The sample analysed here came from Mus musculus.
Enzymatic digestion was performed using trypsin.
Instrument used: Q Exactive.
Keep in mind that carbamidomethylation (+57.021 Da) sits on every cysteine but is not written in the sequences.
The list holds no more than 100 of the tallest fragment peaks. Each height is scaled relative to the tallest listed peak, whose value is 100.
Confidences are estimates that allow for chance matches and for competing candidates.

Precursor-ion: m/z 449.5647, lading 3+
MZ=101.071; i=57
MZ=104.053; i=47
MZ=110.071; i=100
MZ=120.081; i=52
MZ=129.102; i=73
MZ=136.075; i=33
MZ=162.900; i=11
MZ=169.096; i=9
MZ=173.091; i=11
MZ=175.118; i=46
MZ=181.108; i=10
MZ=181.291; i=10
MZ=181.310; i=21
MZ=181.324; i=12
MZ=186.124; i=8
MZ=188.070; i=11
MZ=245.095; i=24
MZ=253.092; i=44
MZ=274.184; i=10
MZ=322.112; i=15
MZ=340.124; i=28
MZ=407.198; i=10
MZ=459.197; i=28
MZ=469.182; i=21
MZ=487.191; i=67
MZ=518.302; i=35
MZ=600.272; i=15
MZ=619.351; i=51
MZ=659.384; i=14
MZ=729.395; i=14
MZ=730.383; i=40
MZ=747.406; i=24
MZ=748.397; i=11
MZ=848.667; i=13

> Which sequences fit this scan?
HDSFIQTSQKR
Match probability: 0.99

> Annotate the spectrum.
y1 = 175.118 | y4 = 518.302 | y5 = 619.351 | y6 = 747.406 | b2 = 253.092 | b3 = 340.124 | b4 = 487.191 | b5 = 600.272 | y6-H2O = 729.395 | y6-NH3 = 730.383 | b3-H2O = 322.112 | b4-H2O = 469.182 | a4 = 459.197 | imm Q = 101.071 | imm H = 110.071 | imm F = 120.081

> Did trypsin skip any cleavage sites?
1 in total, after K10.

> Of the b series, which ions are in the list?
b2, b3, b4 and b5.

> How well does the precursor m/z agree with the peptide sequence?
Theoretical m/z 449.5652; mass error -1.2 ppm.

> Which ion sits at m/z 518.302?
The annotation at m/z 518.302 is y4, which stands for the last 4 residues (SQKR), charge 1+.